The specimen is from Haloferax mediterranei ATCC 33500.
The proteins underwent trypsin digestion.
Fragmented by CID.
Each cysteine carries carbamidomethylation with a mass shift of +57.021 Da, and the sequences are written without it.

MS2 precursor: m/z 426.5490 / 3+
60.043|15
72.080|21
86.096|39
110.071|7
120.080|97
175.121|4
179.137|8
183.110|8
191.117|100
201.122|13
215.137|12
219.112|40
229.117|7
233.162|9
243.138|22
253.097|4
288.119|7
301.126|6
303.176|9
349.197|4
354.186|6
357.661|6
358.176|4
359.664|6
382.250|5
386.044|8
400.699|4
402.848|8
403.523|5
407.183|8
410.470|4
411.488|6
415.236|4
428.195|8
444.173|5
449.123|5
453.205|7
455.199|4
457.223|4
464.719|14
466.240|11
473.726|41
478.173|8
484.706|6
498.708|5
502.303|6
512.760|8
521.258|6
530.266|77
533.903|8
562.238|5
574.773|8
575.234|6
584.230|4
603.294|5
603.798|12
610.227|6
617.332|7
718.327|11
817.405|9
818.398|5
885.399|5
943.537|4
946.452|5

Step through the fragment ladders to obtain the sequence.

Precursor m/z 426.5490 at 3+ works out to 1276.625 Da neutral mass.

y ladder, starting at 19.018 for water plus a proton, read from the C-terminus:
y1 175.121: +156.103 = R
y2 303.176: +128.055 = Q
y3 466.240: +163.064 = Y
y4 603.294: +137.054 = H
y5 718.327: +115.033 = D
y6 817.405: +99.078 = V
y7 946.452: +129.047 = E
From the final y ion to the whole peptide (MH+): 331.18 = an unresolved gap

So far the sequence reads [331.18]EVDHYQR, with masses in place of the unread parts.

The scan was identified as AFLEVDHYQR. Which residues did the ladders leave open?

AFL accounts for the 331.18 gap (calc. 331.190).
Total: 1276.620 Da calculated, 1276.625 Da from the precursor.

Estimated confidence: very high, 99%
Assigned peaks:
72.080: V immonium
86.096: L/I immonium
110.071: H immonium
120.080: F immonium
175.121: y1+
191.117: a2+
201.122: EV-CO internal
219.112: b2+
229.117: EV internal
303.176: y2+
359.664: y5++
464.719: y7-H2O++
466.240: y3+
473.726: y7++
521.258: y8-H2O++
530.266: y8++
603.294: y4+
603.798: y9++
718.327: y5+
817.405: y6+
946.452: y7+